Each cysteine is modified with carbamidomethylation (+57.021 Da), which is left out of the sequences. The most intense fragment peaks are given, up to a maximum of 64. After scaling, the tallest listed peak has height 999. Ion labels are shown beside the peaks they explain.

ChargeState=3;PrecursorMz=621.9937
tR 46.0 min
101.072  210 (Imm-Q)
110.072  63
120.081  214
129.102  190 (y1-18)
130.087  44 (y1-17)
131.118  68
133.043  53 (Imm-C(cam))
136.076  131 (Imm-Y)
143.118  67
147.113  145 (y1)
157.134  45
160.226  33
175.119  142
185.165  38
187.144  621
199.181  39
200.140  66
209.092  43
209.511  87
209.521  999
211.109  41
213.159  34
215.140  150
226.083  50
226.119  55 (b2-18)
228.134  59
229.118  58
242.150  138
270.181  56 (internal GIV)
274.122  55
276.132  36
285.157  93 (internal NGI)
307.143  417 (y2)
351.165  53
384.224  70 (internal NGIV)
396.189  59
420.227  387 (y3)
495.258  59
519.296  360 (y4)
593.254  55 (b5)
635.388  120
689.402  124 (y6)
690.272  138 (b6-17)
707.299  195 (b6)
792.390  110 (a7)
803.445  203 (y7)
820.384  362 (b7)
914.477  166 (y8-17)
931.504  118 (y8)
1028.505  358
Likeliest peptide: DKGYENILQNGIVLCK
Estimated probability: 99%
Molecular formula: C81H134N22O26S; Monoisotopic mass: 1862.9560 Da; Bonds covered: 10 of 15; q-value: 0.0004; Residues the ladder does not order: D1-E5, G11-I12

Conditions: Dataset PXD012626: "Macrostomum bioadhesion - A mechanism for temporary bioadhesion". The analysed material came from Macrostomum lignano. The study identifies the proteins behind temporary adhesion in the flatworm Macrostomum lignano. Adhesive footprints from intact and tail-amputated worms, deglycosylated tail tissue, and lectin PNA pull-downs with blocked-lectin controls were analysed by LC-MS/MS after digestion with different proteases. Experimental condition: strain: DV1; material: tail tissue; extract: deglycosylated. Digestion enzyme: trypsin. Acquisition details: instrument Q Exactive, fragmentation HCD.